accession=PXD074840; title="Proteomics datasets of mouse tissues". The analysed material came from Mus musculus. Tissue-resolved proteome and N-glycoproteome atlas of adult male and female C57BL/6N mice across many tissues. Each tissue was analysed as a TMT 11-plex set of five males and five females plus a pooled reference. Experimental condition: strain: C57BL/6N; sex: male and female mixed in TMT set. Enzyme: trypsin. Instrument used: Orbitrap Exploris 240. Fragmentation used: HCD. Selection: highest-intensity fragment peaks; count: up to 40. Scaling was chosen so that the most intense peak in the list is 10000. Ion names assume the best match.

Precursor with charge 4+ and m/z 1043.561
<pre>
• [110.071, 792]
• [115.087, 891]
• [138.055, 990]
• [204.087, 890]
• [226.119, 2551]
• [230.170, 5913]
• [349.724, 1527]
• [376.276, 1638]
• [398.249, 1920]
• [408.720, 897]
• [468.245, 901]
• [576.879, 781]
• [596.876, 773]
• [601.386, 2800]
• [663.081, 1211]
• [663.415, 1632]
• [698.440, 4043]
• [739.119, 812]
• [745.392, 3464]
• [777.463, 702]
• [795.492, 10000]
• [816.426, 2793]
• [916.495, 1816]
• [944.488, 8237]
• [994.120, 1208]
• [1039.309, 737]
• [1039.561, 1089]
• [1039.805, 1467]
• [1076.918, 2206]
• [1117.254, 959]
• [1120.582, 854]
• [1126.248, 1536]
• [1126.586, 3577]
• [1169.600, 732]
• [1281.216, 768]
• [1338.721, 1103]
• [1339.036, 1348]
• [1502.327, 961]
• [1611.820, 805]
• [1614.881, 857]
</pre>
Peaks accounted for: y1+ = 376.276 | y3+ = 601.386 | y4+ = 698.440 | y4++ = 349.724 | y5+ = 795.492 | y5++ = 398.249 | y6++ = 576.879 | y11++ = 994.120 | y11+++ = 663.081 | y13+++ = 739.119 | y14+++ = 777.463 | b4+ = 745.392 | b5+ = 816.426 | b5++ = 408.720 | b6+ = 944.488 | b8+ = 1169.600 | b12+ = 1611.820 | b23+++ = 1126.248 | a6+ = 916.495 | precursor-NH3++++ = 1039.309 | int(QP) = 226.119 | int(PQLE) = 468.245 | tag ion = 230.170 | y11+++ M+1 = 663.415 | precursor-NH3++++ M+1 = 1039.561 | precursor-NH3++++ M+2 = 1039.805 | b23+++ M+1 = 1126.586
ID: (+42.01)-TEK(+229.16)DAQPQLEEADDDLDSK(+229.16)LNYK(+229.16)PPPQK(+229.16) (fairly confident, 90%)
Modifications: acetylation on the N-terminus, a TMT 6/10/11-plex tag on K3, a TMT 6/10/11-plex tag on K19, a TMT 6/10/11-plex tag on K23 and a TMT 6/10/11-plex tag on K28
Formula: C172[13C]16H300N40[15N]4O61
Calculated mass: 4170.2144 Da
Intensity explained: 83%
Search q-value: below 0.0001
Protein match: Rho GDP-dissociation inhibitor 2 (Arhgdib, Q61599)
Residues: 2-29
Observed mass: 4170.215 Da
Residues whose order the peaks leave open: T1-D4, P7-Q8, L9-A12, L16-D17, S18-Y22, P26-Q27